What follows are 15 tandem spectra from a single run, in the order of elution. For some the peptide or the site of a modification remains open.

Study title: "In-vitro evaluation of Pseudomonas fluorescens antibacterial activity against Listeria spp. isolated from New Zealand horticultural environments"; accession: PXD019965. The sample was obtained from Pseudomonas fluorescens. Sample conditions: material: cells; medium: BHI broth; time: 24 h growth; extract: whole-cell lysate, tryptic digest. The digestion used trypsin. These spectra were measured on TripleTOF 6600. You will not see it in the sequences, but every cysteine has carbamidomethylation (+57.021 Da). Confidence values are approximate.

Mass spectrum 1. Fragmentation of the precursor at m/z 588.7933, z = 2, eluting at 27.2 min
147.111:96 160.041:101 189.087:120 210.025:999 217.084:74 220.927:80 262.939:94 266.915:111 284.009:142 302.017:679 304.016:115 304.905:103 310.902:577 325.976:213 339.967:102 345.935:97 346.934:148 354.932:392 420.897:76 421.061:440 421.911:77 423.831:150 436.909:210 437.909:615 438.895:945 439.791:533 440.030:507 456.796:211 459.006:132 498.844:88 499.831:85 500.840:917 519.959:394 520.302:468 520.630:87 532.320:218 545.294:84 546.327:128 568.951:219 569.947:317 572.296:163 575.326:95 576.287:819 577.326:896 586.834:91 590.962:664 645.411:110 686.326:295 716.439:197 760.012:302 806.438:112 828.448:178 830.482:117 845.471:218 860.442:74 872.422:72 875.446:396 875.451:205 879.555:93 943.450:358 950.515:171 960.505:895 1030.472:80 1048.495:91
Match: SEDEAIRAASK - 90%
Mods: none; Elemental formula: C47H81N15O20; Calculated monoisotopic mass: 1175.5782 Da; Bond coverage: 8 of 10
Annotated peaks: {"147.111": "y1", "189.087": "a2", "217.084": "b2", "532.320": "y5", "645.411": "y6", "716.439": "y7", "828.448": "y8-NH3", "845.471": "y8", "872.422": "b8", "943.450": "b9", "960.505": "y9", "1030.472": "b10"}

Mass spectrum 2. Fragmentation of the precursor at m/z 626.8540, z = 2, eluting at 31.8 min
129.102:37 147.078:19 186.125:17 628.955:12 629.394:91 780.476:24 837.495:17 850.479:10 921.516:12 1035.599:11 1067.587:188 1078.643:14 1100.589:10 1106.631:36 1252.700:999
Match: GKPLREVGPTAQ - 90%
Mods: none; Elemental formula: C54H93N17O17; Calculated monoisotopic mass: 1251.6935 Da; Bond coverage: 5 of 11
Annotated peaks: {"147.078": "y1", "186.125": "b2", "780.476": "b7", "837.495": "b8", "1035.599": "b10", "1067.587": "y10", "1078.643": "a11", "1106.631": "b11", "1252.700": "p"}

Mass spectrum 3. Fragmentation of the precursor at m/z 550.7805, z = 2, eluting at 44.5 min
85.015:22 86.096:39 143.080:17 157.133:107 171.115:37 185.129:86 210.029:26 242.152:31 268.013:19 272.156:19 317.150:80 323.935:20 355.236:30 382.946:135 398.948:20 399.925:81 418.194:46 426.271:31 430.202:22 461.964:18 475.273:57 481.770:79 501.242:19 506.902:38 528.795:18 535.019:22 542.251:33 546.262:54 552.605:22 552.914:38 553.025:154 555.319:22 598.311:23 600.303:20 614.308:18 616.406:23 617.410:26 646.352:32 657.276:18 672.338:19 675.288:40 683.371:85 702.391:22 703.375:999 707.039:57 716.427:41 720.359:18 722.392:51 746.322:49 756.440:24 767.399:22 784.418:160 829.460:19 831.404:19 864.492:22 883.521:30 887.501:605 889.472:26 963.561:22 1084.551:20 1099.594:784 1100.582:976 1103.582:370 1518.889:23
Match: AVALAEQTPNS - 90%
Mods: none; Elemental formula: C46H77N13O18; Calculated monoisotopic mass: 1099.5510 Da; Bond coverage: 7 of 10
Annotated peaks: {"86.096": "imm(L/I)", "171.115": "b2", "242.152": "b3", "317.150": "y3", "355.236": "b4", "418.194": "y4", "426.271": "b5", "546.262": "y5", "555.319": "b6", "657.276": "y6-H2O", "675.288": "y6", "683.371": "b7", "746.322": "y7", "767.399": "b8-NH3", "784.418": "b8"}

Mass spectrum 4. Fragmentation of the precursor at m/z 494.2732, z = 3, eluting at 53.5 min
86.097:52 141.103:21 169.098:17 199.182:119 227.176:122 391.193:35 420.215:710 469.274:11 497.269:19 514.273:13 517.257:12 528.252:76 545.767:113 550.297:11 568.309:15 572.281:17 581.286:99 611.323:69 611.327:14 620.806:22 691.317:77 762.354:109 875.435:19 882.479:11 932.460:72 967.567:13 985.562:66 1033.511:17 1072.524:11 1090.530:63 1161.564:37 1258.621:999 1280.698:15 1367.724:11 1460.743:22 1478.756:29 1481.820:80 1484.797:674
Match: LIEGTVASVPPQGGR - 90%
Mods: none; Elemental formula: C64H109N19O21; Calculated monoisotopic mass: 1479.8045 Da; Bond coverage: 4 of 14
Annotated peaks: {"86.097": "imm(L/I)", "199.182": "a2", "227.176": "b2", "514.273": "y5", "611.327": "y6", "1367.724": "y14"}

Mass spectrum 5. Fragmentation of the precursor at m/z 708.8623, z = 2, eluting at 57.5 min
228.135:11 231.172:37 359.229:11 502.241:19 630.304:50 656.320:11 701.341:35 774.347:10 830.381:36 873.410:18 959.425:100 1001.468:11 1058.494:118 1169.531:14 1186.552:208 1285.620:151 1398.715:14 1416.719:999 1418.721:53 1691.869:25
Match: GQKGMQAEEVQVI - 99%
Mods: none; Elemental formula: C59H101N17O21S; Calculated monoisotopic mass: 1415.7079 Da; Bond coverage: 8 of 12
Annotated peaks: {"228.135": "int. VQ", "231.172": "y2", "359.229": "y3", "502.241": "b5", "630.304": "b6", "701.341": "b7", "830.381": "b8", "959.425": "b9", "1058.494": "b10", "1169.531": "b11-NH3", "1186.552": "b11", "1285.620": "b12", "1416.719": "p"}

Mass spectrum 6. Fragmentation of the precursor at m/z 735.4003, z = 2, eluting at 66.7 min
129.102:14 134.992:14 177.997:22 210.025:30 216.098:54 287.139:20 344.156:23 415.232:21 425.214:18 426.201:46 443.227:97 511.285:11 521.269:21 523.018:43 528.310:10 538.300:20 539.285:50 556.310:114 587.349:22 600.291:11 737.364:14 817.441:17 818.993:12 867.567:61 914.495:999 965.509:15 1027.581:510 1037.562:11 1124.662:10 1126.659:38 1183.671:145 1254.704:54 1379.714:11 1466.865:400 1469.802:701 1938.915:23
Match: TNAGVLPTEAVIER - 99%
Mods: none; Elemental formula: C63H108N18O22; Calculated monoisotopic mass: 1468.7886 Da; Bond coverage: 7 of 13
Annotated peaks: {"216.098": "b2", "287.139": "b3", "344.156": "b4", "415.232": "a5", "425.214": "b5-H2O", "426.201": "b5-NH3", "443.227": "b5", "538.300": "b6-H2O", "539.285": "b6-NH3", "556.310": "b6", "587.349": "y5", "817.441": "y7", "914.495": "y8", "1027.581": "y9", "1126.659": "y10", "1183.671": "y11", "1254.704": "y12", "1469.802": "p"}

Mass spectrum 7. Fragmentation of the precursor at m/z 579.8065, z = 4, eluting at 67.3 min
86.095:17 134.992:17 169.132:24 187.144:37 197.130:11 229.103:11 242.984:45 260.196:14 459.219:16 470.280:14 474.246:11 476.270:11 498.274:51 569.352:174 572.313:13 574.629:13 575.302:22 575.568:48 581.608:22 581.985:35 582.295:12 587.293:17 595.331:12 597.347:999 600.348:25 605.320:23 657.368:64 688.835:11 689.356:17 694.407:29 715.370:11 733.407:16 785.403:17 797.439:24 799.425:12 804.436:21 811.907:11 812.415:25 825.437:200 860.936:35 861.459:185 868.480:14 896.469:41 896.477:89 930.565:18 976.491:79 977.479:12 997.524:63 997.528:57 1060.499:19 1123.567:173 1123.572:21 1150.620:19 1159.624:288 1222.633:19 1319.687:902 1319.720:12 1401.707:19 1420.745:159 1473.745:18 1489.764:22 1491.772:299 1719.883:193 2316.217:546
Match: NLRGGVPMATPVFDGAKESEIK - 99%
Mods: none; Elemental formula: C101H166N28O32S; Calculated monoisotopic mass: 2315.1944 Da; Bond coverage: 15 of 21
Annotated peaks: {"86.095": "imm(L/I)", "169.132": "int. VP-CO", "197.130": "int. VP", "260.196": "y2", "470.280": "a5", "474.246": "y13+++", "476.270": "y4", "498.274": "b5", "569.352": "a6", "575.302": "p-H2O++++", "587.293": "y5-H2O", "597.347": "b6", "605.320": "y5", "694.407": "b7", "733.407": "y6", "797.439": "a8", "804.436": "y7", "811.907": "y15++", "825.437": "b8", "861.459": "y8", "868.480": "a9", "896.477": "b9", "976.491": "y9", "997.524": "b10", "1123.567": "y10", "1222.633": "y11", "1319.687": "y12", "1420.745": "y13", "1473.745": "y14-H2O", "1491.772": "y14", "1719.883": "y16"}

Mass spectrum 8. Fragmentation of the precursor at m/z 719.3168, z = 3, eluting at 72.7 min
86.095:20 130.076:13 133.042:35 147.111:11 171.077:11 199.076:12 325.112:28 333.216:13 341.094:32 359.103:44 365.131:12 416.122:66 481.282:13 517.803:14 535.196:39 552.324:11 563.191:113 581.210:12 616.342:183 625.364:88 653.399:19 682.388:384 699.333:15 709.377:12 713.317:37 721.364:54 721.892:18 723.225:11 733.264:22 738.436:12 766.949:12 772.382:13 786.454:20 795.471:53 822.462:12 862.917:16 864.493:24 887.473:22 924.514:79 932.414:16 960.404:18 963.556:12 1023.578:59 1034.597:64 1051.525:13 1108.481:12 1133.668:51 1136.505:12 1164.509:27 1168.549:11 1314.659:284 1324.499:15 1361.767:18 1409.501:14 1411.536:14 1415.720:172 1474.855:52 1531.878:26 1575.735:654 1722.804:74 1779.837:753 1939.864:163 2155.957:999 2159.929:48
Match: ESCGFCTPCRDGLPWSVK - 99%
Mods: only the fixed ones; Elemental formula: C91H138N26O29S3; Calculated monoisotopic mass: 2154.9285 Da; Bond coverage: 10 of 17
Annotated peaks: {"86.095": "imm(L/I)", "133.042": "imm(C(cam))", "147.111": "y1", "333.216": "y3", "359.103": "b3-H2O", "365.131": "int. CGF", "416.122": "b4-H2O", "563.191": "b5-H2O", "581.210": "b5", "616.342": "y5", "713.317": "p-H2O+++", "723.225": "b6-H2O", "786.454": "y7", "1314.659": "y11", "1409.501": "b12-H2O", "1415.720": "y12", "1575.735": "y13", "1722.804": "y14", "1779.837": "y15", "1939.864": "y16"}

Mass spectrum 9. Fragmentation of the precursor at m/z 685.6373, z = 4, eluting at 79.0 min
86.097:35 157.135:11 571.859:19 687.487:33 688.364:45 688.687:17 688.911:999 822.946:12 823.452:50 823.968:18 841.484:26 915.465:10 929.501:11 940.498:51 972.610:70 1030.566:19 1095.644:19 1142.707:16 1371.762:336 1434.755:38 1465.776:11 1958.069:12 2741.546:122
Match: GLGIVDKVIAEPLGGAHRDPAAAAATIR - 60%
Annotated peaks: {"86.097": "imm(L/I)", "822.946": "y17++", "841.484": "y9", "1095.644": "b11", "1434.755": "y15", "1958.069": "y20"}

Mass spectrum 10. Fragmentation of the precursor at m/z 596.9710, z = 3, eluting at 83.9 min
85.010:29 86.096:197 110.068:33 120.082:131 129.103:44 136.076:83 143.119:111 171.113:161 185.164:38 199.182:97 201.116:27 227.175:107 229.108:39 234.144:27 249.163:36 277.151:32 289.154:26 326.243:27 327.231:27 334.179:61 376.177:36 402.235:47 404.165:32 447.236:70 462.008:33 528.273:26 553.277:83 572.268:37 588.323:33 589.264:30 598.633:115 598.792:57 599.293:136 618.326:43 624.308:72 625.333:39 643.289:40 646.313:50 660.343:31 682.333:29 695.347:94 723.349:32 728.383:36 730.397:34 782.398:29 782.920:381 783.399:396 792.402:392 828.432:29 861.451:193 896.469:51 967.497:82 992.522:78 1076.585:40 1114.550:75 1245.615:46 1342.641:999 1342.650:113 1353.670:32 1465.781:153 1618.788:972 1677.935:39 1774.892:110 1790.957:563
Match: AVYIPMFAIHEDTGPK - 99%
Mods: none; Elemental formula: C83H125N19O23S; Calculated monoisotopic mass: 1787.8916 Da; Bond coverage: 8 of 15
Annotated peaks: {"86.096": "imm(L/I)", "120.082": "imm(F)", "129.103": "y1-H2O", "136.076": "imm(Y)", "143.119": "a2", "171.113": "b2", "334.179": "b3", "402.235": "y4", "646.313": "y6", "967.497": "y9", "1114.550": "y10", "1245.615": "y11", "1342.650": "y12", "1618.788": "y14"}
Likely also present: LLVLEFSKPTNALMSK [z=3] - b2 227.175, y2 234.144, b3 326.243, y8 861.451, y10 1076.585, y13 1465.781, y15 1677.935

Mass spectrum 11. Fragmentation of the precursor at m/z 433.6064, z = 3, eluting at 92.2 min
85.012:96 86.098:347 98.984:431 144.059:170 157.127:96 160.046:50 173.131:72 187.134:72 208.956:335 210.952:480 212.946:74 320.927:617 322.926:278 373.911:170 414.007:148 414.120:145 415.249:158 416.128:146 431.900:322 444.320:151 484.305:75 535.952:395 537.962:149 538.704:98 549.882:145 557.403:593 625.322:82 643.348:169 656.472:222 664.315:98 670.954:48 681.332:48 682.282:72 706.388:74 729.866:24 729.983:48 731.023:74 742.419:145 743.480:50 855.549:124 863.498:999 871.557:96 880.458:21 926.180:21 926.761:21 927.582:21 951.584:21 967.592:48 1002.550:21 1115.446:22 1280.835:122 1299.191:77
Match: SLINQSVIAILK - 90%
Mods: none; Elemental formula: C59H107N15O17; Calculated monoisotopic mass: 1297.7969 Da; Bond coverage: 4 of 11
Annotated peaks: {"86.098": "imm(L/I)", "173.131": "a2", "444.320": "y4", "484.305": "y9-H2O++", "557.403": "y5", "625.322": "b6-H2O", "643.348": "b6", "656.472": "y6", "742.419": "b7", "871.557": "y8", "967.592": "y9-H2O"}

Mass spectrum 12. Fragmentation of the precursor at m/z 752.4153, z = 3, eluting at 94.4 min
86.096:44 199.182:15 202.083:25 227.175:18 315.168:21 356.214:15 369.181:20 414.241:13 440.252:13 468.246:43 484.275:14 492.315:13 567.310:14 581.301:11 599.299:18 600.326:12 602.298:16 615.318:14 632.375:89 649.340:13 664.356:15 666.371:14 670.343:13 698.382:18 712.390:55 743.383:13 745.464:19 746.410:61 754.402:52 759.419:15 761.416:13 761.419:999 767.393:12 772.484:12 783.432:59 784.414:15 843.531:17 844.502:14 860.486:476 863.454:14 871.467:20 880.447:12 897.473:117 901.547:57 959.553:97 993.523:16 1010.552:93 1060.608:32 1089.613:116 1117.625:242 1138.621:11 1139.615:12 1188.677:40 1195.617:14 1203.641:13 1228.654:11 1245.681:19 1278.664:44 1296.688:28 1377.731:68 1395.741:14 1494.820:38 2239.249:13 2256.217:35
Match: ILEQDLANLQGTVVPGDVVFK - 99%
Mods: none; Elemental formula: C102H167N25O32; Calculated monoisotopic mass: 2254.2209 Da; Bond coverage: 15 of 20
Annotated peaks: {"86.096": "imm(L/I)", "199.182": "a2", "227.175": "b2", "356.214": "b3", "468.246": "int. PGDVV", "484.275": "b4", "492.315": "y4", "581.301": "b5-H2O", "599.299": "b5", "664.356": "y6", "712.390": "b6", "746.410": "p-H2O+++", "761.419": "y7", "783.432": "b7", "860.486": "y8", "880.447": "b8-NH3", "897.473": "b8", "959.553": "y9", "993.523": "b9-NH3", "1010.552": "b9", "1060.608": "y10", "1117.625": "y11", "1138.621": "b10", "1139.615": "b10 M+1", "1195.617": "b11", "1228.654": "y12-NH3", "1245.681": "y12", "1278.664": "b12-H2O", "1296.688": "b12", "1377.731": "b13-H2O", "1395.741": "b13", "1494.820": "b14"}

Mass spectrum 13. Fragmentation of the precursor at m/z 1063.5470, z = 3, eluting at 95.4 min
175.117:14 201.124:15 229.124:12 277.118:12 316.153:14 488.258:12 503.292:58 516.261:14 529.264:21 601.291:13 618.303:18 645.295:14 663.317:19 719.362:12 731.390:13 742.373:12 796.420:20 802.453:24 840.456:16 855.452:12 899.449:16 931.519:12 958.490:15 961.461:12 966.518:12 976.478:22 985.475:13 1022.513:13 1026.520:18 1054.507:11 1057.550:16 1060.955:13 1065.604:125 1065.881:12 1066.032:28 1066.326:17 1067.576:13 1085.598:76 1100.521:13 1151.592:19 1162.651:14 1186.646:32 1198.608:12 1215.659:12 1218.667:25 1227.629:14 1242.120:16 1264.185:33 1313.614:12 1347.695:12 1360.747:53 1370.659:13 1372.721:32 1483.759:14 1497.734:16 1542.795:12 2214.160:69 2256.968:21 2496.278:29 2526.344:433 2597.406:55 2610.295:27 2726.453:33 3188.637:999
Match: DLSFEAPKSPAIFRQEWTPSVALDLNTR - 90%
Mods: none; Elemental formula: C144H222N38O44; Calculated monoisotopic mass: 3187.6302 Da; Bond coverage: 11 of 27
Annotated peaks: {"175.117": "y1", "201.124": "a2", "316.153": "b3", "503.292": "y4", "601.291": "y5-NH3", "645.295": "b6-H2O", "742.373": "y13-H2O++", "802.453": "y7", "958.490": "y16-NH3++", "1054.507": "b10-H2O", "1057.550": "p-H2O+++", "1067.576": "y10-H2O", "1085.598": "y10", "1186.646": "y11", "1372.721": "y12", "1483.759": "y13-H2O", "1542.795": "b14-NH3", "2214.160": "y19", "2526.344": "y22", "2597.406": "y23", "2726.453": "y24", "3188.637": "p"}

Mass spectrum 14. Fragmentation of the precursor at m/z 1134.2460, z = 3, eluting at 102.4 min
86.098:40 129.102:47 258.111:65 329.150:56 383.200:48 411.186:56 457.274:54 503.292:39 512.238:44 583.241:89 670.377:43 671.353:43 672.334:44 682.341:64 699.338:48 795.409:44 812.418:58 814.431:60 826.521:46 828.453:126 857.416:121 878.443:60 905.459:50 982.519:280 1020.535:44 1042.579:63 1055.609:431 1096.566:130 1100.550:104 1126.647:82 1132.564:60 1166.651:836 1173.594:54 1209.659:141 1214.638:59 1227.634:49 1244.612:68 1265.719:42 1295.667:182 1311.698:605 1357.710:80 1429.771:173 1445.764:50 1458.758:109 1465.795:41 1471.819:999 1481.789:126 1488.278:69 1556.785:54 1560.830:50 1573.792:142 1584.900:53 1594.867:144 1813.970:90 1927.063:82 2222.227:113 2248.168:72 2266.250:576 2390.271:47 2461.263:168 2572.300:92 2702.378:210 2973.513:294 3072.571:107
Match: QEAVGDVIQASFYEAVVEQKLNPAGSPSIEPK - 90%
Mods: none; Elemental formula: C151H238N38O51; Calculated monoisotopic mass: 3399.7198 Da; Bond coverage: 15 of 31
Annotated peaks: {"86.098": "imm(L/I)", "129.102": "y1-H2O", "258.111": "b2", "329.150": "b3", "411.186": "b4-NH3", "583.241": "b6-NH3", "670.377": "y6", "699.338": "b7", "812.418": "b8", "814.431": "y8", "982.519": "y10", "1096.566": "y11", "1209.659": "y12", "1458.758": "y27++", "1465.795": "y14", "1594.867": "y15", "2390.271": "y22", "2461.263": "y23", "2572.300": "y24-NH3", "2702.378": "y25", "2973.513": "y28", "3072.571": "y29"}

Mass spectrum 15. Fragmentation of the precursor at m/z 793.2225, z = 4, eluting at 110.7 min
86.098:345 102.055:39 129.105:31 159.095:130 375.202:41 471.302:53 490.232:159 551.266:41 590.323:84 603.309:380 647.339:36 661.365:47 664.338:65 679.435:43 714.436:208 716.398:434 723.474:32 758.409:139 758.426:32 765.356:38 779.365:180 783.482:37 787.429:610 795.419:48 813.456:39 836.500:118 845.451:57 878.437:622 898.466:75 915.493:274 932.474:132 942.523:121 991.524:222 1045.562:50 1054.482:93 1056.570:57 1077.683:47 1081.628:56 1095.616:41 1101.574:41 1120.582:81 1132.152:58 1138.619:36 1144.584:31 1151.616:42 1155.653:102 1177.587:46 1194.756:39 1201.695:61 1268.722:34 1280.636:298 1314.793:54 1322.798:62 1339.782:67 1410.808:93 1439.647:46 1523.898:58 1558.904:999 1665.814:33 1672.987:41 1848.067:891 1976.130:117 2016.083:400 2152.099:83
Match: LKAPVTIALTSVQPQVLAAITQLNLDKPAR - 90%
Mods: none; Elemental formula: C143H249N39O41; Calculated monoisotopic mass: 3168.8598 Da; Bond coverage: 12 of 29
Annotated peaks: {"86.098": "imm(L/I)", "471.302": "y4", "723.474": "b7", "813.456": "y7", "1077.683": "b11-H2O", "1081.628": "y20++", "1132.152": "y21++", "1138.619": "y10-NH3", "1155.653": "y10", "1194.756": "b12", "1268.722": "y11", "1322.798": "b13", "1339.782": "y12", "1410.808": "y13", "1523.898": "y14", "1848.067": "y17", "1976.130": "y18"}